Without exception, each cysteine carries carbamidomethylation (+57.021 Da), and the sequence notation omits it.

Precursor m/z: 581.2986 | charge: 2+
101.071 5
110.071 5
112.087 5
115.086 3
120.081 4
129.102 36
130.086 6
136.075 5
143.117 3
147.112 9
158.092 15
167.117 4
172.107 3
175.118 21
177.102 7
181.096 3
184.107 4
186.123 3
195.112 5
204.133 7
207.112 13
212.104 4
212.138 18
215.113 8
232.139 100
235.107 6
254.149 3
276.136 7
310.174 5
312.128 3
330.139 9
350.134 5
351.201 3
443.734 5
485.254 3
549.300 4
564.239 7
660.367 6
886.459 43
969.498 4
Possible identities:
1) KM[Oxidation]PETGEVVR (90%)
Elemental formula: C48H84N14O17S | Calculated monoisotopic mass: 1160.5860 Da | Explained intensity: 31% | Cleavages seen: 3 of 9 | Order not fixed by the main ion series: K1-M2, P3-E4, T5-V9
Interpreted peaks: 886.459 = y8; 175.118 = y1; 212.138 = b2-CH4SO; 158.092 = y1-NH3; 276.136 = b2; 660.367 = y6; 112.087 = immonium R-NH3; 443.734 = y8(2+); 549.300 = prec-CH4SO(2+); 969.498 = y9-CH4SO

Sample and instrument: Enzyme: trypsin. Setup: Q Exactive HF, HCD.